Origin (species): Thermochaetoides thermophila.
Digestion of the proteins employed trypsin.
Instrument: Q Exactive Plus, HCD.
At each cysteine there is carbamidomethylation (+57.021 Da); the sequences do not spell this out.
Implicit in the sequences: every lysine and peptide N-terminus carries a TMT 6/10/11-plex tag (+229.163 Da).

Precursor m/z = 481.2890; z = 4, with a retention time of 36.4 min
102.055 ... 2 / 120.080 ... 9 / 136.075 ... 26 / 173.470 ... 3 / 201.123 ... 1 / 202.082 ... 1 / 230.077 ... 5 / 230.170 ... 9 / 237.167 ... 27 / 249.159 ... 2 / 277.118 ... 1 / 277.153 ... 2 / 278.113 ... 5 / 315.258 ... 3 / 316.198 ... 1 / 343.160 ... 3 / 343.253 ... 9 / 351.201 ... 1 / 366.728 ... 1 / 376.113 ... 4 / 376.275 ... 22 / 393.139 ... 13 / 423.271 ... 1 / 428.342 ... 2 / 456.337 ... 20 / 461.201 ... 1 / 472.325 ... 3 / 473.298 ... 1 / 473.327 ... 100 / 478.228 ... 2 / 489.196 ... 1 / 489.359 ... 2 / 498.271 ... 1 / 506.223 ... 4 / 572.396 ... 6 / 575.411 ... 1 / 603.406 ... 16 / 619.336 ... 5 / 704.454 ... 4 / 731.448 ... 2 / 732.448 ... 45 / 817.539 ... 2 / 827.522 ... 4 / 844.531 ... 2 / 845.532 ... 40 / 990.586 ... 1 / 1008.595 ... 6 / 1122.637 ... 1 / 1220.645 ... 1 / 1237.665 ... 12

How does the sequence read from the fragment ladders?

Precursor m/z = 481.2890, charge = 4+, neutral mass = 1921.127 Da.

y ladder as read from the C-terminus, with water plus a proton (19.018) as the base:
y1 376.275: +357.257 = K(+229.16)
y2 473.327: +97.052 = P
y3 572.396: +99.069 = V
Final y -> MH+: 1349.74 = a gap that this step does not resolve

b ladder, starting at 1.007 for a proton, read from the N-terminus:
b1 343.253: +342.246 = L/I with the terminal +229.16
b2 456.337: +113.084 = L/I
b3 603.406: +147.069 = F
b4 732.448: +129.042 = E
b5 845.532: +113.084 = L/I
b6 1008.595: +163.063 = Y
b7 1122.637: +114.042 = N
b8 1237.665: +115.028 = D

Across the two ladders, b 1237.665 to the complement of y 572.396: 113.08 = L/I

Matched peptide: IIFELYNDIVPK. Calculated mass: 1921.133 Da. Caveat: nothing in these steps tells L from I.

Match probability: 0.99
Fragment ions: 473.327 is y2+, 732.448 is b4+, 845.532 is b5+, 237.167 is y2++, 136.075 is immonium Y, 376.275 is y1+, 456.337 is b2+, 603.406 is b3+, 393.139 is internal-YND, 1237.665 is b8+, 120.080 is immonium F, 343.253 is b1+, 230.170 is tag ion, 1008.595 is b6+, 572.396 is y3+, 230.077 is internal-ND, 278.113 is internal-YN, 506.223 is internal-LYND, 827.522 is b5-H2O+, 704.454 is a4+, 343.160 is internal-NDI, 315.258 is a1+, 817.539 is a5+, 102.055 is immonium E, 249.159 is internal-LY-CO, 277.153 is internal-LY, 428.342 is a2+, 575.411 is a3+, 277.118 is internal-FE, 202.082 is internal-ND-CO, 1122.637 is b7+, 990.586 is b6-H2O+, 1220.645 is b8-NH3+